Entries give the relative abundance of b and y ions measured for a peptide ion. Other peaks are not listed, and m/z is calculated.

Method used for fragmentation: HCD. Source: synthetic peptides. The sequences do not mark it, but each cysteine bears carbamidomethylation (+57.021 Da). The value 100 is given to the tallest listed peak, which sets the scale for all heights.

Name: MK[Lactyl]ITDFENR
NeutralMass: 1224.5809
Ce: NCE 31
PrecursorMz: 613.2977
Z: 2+
mz_values: [175.119, 283.140, 289.162, 331.165, 332.164, 391.177, 418.204, 445.248, 565.273, 680.300, 781.348, 894.432, 937.434, 1094.548]
intensity_values: [77, 22, 10, 8, 78, 1, 15, 23, 27, 10, 62, 100, 2, 5]
ann: ["y1", "y4²⁺", "y2", "b5²⁺", "b2", "y6²⁺", "y3", "b3", "y4", "y5", "y6", "y7", "b7", "y8"]

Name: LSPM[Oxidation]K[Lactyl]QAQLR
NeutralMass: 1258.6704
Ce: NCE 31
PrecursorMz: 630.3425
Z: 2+
mz_values: [175.119, 201.123, 288.203, 298.176, 323.167, 387.197, 408.240, 416.262, 445.212, 481.758, 487.299, 530.284, 573.800, 615.357, 773.386, 815.473, 844.423, 962.509, 972.482, 1059.562, 1146.594]
intensity_values: [25, 9, 6, 2, 1, 1, 1, 4, 5, 5, 9, 100, 3, 11, 1, 11, 1, 4, 1, 6, 1]
ann: ["y1", "b2", "y2", "b3", "b5²⁺", "b6²⁺", "y6²⁺", "y3", "b4", "y7²⁺", "y4", "y8²⁺", "y9²⁺", "y5", "b6", "y6", "b7", "y7", "b8", "y8", "y9"]

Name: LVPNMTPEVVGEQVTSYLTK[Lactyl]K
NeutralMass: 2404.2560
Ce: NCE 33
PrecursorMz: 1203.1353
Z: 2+
mz_values: [147.113, 213.160, 347.229, 448.277, 555.296, 561.361, 656.344, 724.424, 811.456, 912.504, 1011.572, 1139.631, 1325.695, 1424.763, 1523.832, 1652.874, 1749.927]
intensity_values: [9, 22, 53, 69, 12, 48, 12, 24, 42, 67, 22, 19, 100, 65, 13, 9, 92]
ann: ["y1", "b2", "y2", "y3", "b5", "y4", "b6", "y5", "y6", "y7", "y8", "y9", "y11", "y12", "y13", "y14", "y15"]

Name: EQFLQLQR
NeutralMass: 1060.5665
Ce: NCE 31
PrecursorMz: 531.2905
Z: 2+
mz_values: [175.119, 258.108, 272.664, 303.178, 402.740, 405.177, 416.262, 518.261, 544.320, 646.320, 657.404, 759.404, 804.473, 887.462, 932.531]
intensity_values: [72, 41, 1, 30, 1, 13, 70, 4, 100, 1, 68, 2, 86, 1, 1]
ann: ["y1", "b2", "y4²⁺", "y2", "y6²⁺", "b3", "y3", "b4", "y4", "b5", "y5", "b6", "y6", "b7", "y7"]